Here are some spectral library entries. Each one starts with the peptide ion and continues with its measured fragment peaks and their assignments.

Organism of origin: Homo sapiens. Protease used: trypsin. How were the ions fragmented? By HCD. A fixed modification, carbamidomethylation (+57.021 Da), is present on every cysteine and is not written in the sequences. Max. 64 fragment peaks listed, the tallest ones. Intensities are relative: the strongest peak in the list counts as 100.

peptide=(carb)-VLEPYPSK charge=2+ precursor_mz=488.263
110.07 12
115.09 57 a1
120.08 17
129.07 4
129.10 21 y1-H2O
130.07 3
130.09 10 y1-NH3
136.08 23 immonium Y
143.08 58 b1
147.11 20 y1
157.10 3 int(PS-CO)
159.09 13
175.12 12
183.11 5
185.09 4 int(PS)
185.17 20
200.14 13
201.12 3
203.10 4
209.14 4
211.14 7
213.16 14
215.14 12 int(LE-CO)
228.17 3 a2
230.13 4
231.11 10
233.13 8 int(PY-CO)
234.15 11 y2
237.13 3
241.08 3
243.13 18 int(LE)
248.14 4
256.17 23 b2
257.17 4
258.15 6
261.12 8 int(PY)
267.11 4
303.21 3
313.19 9 y3-H2O
331.20 100 y3
333.19 12
340.19 3 int(LEP)
358.18 3 int(PYP)
366.18 4
438.23 3
466.28 4
470.25 5
486.24 4
494.26 10 y4
508.24 3
581.28 3
591.31 52 y5
599.29 5
623.30 4
624.29 3
652.36 5
698.36 6
702.35 21 y6-H2O
720.36 11 y6
781.40 4
833.44 20 y7
845.44 3
910.45 3
981.48 4
ID confidence: secure, 99%

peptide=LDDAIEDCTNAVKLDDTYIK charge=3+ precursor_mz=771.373
120.08 20
129.10 49 y1-H2O
130.09 29 y1-NH3
136.08 41 immonium Y
147.11 58 y1
157.13 12 int(AI-CO)
159.08 12 int(DA-CO)
183.11 30
185.13 7 int(AI)
187.07 7 int(DA)
201.12 59 a2
229.12 77 b2
234.12 82
234.15 31
237.12 13 int(TY-CO)
243.13 7 int(IE)
247.11 17 int(TY-H2O)
260.20 28 y2
262.12 88
265.12 13 int(TY)
300.16 13 int(DAI)
302.10 41 int(DDA)
344.15 100 b3
347.23 13
360.19 6
361.19 73
369.18 21
387.19 24 a4
397.17 11 b4-H2O
415.18 75 b4
423.26 6 y3
473.20 7
482.26 6
490.23 33
500.27 7 a5
524.31 36 y4
528.27 6 b5
562.19 7
603.32 28
639.34 15 y5
673.23 12
736.35 7 y6-H2O
740.41 23
754.36 24 y6
827.44 75
849.43 8 y7-H2O
867.45 27 y7
892.92 7 y15^2
940.52 52
949.48 14 y16^2
995.55 30 y8
1042.49 12 y18^2
1043.00 11
1053.61 34
1056.58 14
1094.62 18 y9
1100.52 15
1164.63 12
1165.65 18 y10
1182.65 72
1196.61 14
1281.71 45
1309.68 6
1380.73 12 y12
ID confidence: secure, 99%

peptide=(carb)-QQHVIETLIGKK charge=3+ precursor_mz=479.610
110.07 13 immonium H
116.07 18
120.08 51
129.10 100 y1-H2O
130.09 15 y1-NH3
133.09 14
136.08 20
143.12 12
144.08 6 a1
146.06 19
147.11 34 y1
159.11 4
171.11 4
172.07 12 b1
175.12 6
183.06 5
185.16 7
186.12 26
187.14 10
193.10 5
213.16 10
215.14 8
219.11 7
230.15 12
231.10 5
233.17 31
249.10 7
260.20 5
261.16 6
275.21 6 y2
299.21 5 int(IGK)
310.18 27
332.23 32 y3
340.19 5
369.26 7
420.16 16 b3-NH3
425.20 5
437.19 10 b3
445.31 49 y4
454.97 28
464.97 6
465.96 8
476.23 6
490.96 6
519.23 17 b4-NH3
536.26 17 b4
558.40 15 y5
568.30 9
632.32 14 b5-NH3
649.34 6 b5
659.45 16 y6
746.37 5
761.36 7 b6-NH3
772.43 5
778.39 9 b6
786.49 6
788.49 10 y7
844.40 9
859.46 5
861.42 7 b7-H2O
862.41 7 b7-NH3
868.48 5
877.47 35
901.57 5 y8
ID confidence: probable, 90%